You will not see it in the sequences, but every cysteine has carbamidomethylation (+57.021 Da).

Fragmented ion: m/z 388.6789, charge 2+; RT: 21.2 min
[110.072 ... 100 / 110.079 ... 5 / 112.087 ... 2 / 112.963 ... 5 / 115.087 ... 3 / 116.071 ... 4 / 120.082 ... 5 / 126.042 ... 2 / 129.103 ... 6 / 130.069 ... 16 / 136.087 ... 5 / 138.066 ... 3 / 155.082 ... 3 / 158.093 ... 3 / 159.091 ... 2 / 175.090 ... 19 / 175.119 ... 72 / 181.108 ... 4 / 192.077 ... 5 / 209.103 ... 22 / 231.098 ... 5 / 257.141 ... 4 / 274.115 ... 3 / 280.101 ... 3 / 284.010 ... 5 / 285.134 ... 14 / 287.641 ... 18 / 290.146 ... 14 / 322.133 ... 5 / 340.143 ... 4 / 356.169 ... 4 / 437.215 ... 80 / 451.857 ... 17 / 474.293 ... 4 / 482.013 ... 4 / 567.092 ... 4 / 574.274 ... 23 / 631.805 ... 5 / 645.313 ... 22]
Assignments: 175.119 = y1 | 290.146 = y2 | 437.215 = y3 | 574.274 = y4 | 287.641 = y4++ | 645.313 = y5 | 340.143 = b3 | 158.093 = y1-NH3 | 322.133 = b3-H2O | 175.090 = a2 | 181.108 = int AH-CO | 209.103 = int AH | 257.141 = int HF-CO | 285.134 = int HF | 356.169 = int AHF | 110.072 = H immonium | 112.087 = R-NH3 immonium | 120.082 = F immonium
Peptide matches:
- MAHFDR	confident, 98%
Formula: C33H49N11O9S
Error: -0.4 ppm
Matched intensity: 79%
Backbone bonds with an ion: 5 of 5
From protein: Catalase (CAT, P04040)
Order not fixed by the main ion series: none

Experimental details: Material from Homo sapiens was analysed. For these spectra the fragmentation method was HCD.